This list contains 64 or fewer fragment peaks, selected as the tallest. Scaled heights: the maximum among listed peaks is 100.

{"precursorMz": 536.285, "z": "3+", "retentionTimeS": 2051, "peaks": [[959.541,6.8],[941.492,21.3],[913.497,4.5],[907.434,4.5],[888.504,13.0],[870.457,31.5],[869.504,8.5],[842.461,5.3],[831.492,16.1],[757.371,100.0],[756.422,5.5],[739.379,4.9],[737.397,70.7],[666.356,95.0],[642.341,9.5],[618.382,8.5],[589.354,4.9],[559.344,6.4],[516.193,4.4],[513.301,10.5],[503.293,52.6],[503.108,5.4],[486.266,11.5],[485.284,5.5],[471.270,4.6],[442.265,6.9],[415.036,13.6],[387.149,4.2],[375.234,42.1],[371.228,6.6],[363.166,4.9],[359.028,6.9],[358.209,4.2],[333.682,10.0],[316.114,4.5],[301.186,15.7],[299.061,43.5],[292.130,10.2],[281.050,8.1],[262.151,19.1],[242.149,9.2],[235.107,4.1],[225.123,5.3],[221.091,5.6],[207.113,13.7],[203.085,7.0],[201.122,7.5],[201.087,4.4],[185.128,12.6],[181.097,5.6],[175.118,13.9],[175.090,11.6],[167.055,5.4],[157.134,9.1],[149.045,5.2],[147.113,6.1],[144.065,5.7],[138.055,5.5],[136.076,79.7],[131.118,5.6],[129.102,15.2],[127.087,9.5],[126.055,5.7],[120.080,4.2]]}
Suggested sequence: KIEAAEDIAYQLSR (confidence 99%)
Calculated mass: 1605.8362 Da | Intensity explained: 71% | Cleavages seen: 11 of 13 | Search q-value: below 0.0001 | From protein: Prohibitin (NEZAVI_LOCUS5665, A0A9P0H4R4) | Location: 240-253 | Organism: Nezara viridula | Precursor neutral mass: 1605.833 Da | Residues whose order the peaks leave open: K1-E3
Interpreted peaks: 175.12 y(1) | 262.15 y(2) | 375.23 y(3) | 503.29 y(4) | 666.36 y(5) | 333.68 y(5)(2+) | 737.40 y(6) | 371.23 b(3) | 442.27 b(4) | 513.30 b(5) | 642.34 b(6) | 757.37 b(7) | 870.46 b(8) | 941.49 b(9) | 358.21 y(3)-NH3 | 485.28 y(4)-H2O | 486.27 y(4)-NH3 | 842.46 a(8) | 913.50 a(9) | 157.13 internal-IA-CO | 185.13 internal-IA | 201.09 internal-EA | 201.12 internal-LS | 207.11 internal-AY-CO | 235.11 internal-AY | 242.15 internal-QL | 292.13 internal-YQ | 316.11 internal-AED | 363.17 internal-AYQ | 387.15 internal-AAED | 136.08 imm(Y)

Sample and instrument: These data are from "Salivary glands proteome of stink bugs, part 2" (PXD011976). This sample is of Nezara viridula origin. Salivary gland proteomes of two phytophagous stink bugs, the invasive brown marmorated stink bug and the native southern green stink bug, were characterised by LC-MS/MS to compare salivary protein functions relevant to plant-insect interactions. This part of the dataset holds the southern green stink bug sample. Experimental condition: material: salivary glands; sex and stage: mature female; extract: soluble protein extract, trypsin digest. Enzyme used for proteolysis: trypsin. The instrument in this experiment was Q Exactive Plus.